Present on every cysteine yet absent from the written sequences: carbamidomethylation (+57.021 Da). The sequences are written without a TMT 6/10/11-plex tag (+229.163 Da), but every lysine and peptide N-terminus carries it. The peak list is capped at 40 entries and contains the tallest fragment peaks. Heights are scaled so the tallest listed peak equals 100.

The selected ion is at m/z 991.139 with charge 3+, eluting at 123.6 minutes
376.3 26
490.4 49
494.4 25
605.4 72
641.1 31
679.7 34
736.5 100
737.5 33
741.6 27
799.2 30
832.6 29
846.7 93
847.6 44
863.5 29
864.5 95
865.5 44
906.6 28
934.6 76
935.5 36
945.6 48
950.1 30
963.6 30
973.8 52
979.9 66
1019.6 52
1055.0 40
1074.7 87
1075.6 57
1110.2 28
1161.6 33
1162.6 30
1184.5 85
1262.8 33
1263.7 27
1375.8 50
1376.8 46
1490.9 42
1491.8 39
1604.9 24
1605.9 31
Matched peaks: 376.3 is y_1 | 490.4 is y_2 | 605.4 is y_3 | 736.5 is y_4 | 864.5 is y_5 | 935.5 is y_6 | 641.1 is y_9 2+ | 741.6 is y_11 2+ | 799.2 is y_12 2+ | 832.6 is b_6 | 945.6 is b_7 | 1074.7 is b_8 | 1161.6 is b_9 | 1262.8 is b_10 | 1375.8 is b_11 | 1490.9 is b_12 | 1604.9 is b_13 | 846.7 is b_14 2+ | 1055.0 is b_18 2+ | 1184.5 is b_20 2+ | 679.7 is b_11-H2O 2+ | 737.5 is y_4 13C | 865.5 is y_5 13C | 1075.6 is b_8 13C | 1162.6 is b_9 13C | 1263.7 is b_10 13C | 1376.8 is b_11 13C | 1491.8 is b_12 13C
Peptide call: EALDSSLESTLDNSCQGAQMDNK
Reliability: 99%
Also possible: none close
Modifications: only the fixed ones
Calculated mass: 2970.3952 Da
Cleavages seen: 15 of 22
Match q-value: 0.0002
Protein: Nuclear receptor coactivator 7 (NCOA7, Q8NI08)
Location: 604-626
Measured neutral mass: 2970.395 Da
Residues the ladder does not order: E1-S6, C15-G17

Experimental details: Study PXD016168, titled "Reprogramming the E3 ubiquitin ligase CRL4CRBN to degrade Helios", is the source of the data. The sample under study is from Homo sapiens. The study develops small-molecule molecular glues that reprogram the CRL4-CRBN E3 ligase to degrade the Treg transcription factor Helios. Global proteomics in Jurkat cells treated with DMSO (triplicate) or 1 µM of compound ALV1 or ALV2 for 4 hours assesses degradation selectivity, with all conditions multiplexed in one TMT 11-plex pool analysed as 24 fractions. Sample conditions: run type: fraction series; strain: Jurkat; material: cells; health: T-cell acute lymphoblastic leukemia cell line; time: 4 hours; tmt channels: vehicle (DMSO) x3, ALV1 1 µM, ALV2 1 µM; fraction: 18. Enzyme used for proteolysis: trypsin. Mass spectrometer: Orbitrap Fusion Lumos. Fragmentation method: CID. Fragment tolerance: 0.5 m/z.